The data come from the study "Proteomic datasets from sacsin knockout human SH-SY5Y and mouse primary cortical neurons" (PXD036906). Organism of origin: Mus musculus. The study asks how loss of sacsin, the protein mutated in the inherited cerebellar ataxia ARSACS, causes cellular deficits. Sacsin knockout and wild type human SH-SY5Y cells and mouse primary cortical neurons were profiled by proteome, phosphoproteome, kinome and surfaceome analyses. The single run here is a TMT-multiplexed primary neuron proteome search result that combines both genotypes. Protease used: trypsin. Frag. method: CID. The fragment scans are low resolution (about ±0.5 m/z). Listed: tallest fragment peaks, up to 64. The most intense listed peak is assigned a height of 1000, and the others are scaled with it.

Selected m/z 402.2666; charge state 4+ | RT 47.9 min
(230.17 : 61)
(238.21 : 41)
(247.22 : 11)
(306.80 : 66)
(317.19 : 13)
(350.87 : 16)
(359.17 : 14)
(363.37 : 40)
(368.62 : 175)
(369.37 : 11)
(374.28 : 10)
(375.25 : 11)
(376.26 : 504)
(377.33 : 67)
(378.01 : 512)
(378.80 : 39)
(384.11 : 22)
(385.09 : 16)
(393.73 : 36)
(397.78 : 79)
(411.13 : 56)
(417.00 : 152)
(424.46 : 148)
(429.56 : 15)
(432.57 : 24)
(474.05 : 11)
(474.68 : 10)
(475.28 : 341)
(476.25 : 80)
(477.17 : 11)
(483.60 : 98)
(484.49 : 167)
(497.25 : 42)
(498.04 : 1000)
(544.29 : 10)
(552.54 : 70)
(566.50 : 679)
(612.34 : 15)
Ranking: {"[TMT6plex]-K[TMT6plex]LFFHVK[TMT6plex]": 0.99}
Error: -0.1 ppm
Intensity explained: 74%
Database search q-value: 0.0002
Source protein: Cold shock domain-containing protein E1 (Csde1, Q91W50)
Stretches of unproven order: K1-F3
Fragment annotation:
- y(2)++, 238.21
- y(3)++, 306.80
- y(1)+, 376.26
- y(1)+ M+1, 377.33
- b(5)+++, 378.01
- b(3)++, 424.46
- y(2)+, 475.28
- y(2)+ M+1, 476.25
- b(4)++, 498.04
- b(5)++, 566.50